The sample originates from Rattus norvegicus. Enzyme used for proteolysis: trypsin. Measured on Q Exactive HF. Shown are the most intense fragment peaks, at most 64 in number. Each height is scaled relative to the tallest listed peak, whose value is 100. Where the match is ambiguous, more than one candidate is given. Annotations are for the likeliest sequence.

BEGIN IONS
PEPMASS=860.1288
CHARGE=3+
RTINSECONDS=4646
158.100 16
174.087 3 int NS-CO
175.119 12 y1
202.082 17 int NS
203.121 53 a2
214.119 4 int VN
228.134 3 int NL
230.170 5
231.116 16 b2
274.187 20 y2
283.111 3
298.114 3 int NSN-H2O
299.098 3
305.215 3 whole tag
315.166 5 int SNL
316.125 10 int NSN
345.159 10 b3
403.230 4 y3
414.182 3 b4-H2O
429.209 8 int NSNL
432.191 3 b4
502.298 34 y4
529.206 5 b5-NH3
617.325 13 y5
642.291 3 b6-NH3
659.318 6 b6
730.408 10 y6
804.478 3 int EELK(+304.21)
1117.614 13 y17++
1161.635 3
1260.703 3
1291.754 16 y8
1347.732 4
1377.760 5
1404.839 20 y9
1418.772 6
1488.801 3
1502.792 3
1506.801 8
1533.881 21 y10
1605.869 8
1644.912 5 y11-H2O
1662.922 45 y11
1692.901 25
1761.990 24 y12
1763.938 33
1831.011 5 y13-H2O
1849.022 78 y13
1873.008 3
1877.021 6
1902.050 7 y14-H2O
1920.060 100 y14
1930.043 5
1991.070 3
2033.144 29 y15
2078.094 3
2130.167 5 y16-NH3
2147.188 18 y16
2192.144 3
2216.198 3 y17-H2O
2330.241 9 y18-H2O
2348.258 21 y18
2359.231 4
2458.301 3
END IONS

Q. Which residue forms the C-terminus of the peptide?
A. Arginine (R).

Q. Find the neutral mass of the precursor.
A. The value is 2577.365 Da, the product of (m/z − 1.00728) and 3.

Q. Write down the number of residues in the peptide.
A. It has 20 residues.

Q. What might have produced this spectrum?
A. MVNSNLASVEELK(+304.21)EIDVEVR (0.99)

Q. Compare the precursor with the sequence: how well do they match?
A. The m/z should be 860.1288 in theory, so the error is 0.0 ppm.

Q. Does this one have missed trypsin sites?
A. Yes; the enzyme missed 1, after K13.

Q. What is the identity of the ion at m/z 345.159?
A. Assignment for m/z 345.159: b3, i.e. the first 3 residues (MVN), charge 1+.